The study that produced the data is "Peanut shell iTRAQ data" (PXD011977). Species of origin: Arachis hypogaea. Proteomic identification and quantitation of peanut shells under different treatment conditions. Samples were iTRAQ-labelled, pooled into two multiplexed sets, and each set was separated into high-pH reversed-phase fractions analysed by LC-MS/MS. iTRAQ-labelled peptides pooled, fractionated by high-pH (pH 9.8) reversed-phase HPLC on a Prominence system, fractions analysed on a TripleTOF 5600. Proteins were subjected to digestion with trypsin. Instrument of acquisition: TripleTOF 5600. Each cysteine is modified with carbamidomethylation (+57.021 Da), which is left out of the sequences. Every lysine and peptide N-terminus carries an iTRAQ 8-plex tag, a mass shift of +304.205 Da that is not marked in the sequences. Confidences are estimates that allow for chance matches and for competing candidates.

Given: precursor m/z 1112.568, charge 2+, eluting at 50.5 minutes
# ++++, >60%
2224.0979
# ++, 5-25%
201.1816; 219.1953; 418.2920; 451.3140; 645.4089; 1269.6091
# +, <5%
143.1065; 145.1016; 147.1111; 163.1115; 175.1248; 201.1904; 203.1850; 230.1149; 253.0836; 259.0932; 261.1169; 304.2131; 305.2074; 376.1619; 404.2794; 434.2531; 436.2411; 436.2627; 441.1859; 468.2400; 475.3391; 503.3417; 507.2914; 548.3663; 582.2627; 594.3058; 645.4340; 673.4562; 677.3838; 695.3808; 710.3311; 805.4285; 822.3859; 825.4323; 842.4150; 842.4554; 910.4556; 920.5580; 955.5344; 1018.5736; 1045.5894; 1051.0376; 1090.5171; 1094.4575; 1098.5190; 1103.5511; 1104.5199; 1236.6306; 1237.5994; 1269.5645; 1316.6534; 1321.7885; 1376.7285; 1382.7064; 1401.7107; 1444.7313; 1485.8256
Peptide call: MASTFIGNSTSIQEMFR - 0.90
Chemical formula: C89[13C]7H154N25[15N]O30S2; Monoisotopic mass: 2223.0971 Da; Bonds covered: 10 of 16; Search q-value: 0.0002
Interpreted peaks: 436.2627 [b1], 507.2914 [b2], 582.2627 [y4], 695.3808 [b4], 710.3311 [y5], 842.4554 [b5], 910.4556 [y7], 955.5344 [b6], 1098.5190 [y9], 1103.5511 [parent-H2O^2], 1269.6091 [y11], 1382.7064 [y12], 1401.7107 [b11]